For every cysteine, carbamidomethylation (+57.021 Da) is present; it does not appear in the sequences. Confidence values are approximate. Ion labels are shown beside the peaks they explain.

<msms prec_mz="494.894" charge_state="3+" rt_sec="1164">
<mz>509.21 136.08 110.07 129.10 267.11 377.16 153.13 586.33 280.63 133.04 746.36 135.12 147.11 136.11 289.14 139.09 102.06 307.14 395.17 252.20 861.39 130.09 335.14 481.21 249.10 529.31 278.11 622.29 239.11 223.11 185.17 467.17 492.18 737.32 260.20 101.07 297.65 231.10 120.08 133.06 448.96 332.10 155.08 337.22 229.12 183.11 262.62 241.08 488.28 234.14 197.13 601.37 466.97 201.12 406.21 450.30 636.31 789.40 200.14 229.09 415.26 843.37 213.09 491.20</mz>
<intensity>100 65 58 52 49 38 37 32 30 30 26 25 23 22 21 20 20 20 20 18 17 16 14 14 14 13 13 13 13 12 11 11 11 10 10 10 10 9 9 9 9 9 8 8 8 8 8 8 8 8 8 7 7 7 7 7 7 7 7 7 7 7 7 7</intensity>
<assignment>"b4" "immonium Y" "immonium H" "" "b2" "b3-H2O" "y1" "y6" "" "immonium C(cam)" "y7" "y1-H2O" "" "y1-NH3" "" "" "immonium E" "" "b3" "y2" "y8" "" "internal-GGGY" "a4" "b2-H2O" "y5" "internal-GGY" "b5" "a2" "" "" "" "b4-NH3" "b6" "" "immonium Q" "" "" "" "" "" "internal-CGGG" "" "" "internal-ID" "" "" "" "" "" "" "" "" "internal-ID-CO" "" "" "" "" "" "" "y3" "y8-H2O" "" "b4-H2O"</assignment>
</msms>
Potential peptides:
* HEQNIDCGGGYVK(+6.02) [0.99]
Mods: a heavy SILAC label on K13; Molecular formula: C55[13C]6H93N19O22S; Calculated monoisotopic mass: 1481.6665 Da; Share of listed intensity explained: 64%; Cleavages seen: 10 of 12; Observed mass: 1481.660 Da; Residues whose order the peaks leave open: H1-E2

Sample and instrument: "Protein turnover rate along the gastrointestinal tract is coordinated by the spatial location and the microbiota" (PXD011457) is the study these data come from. Species of origin: Mus musculus. Conditions of this sample: treatment: germ-free. Digestion protease: trypsin. Fragmentation technique: HCD.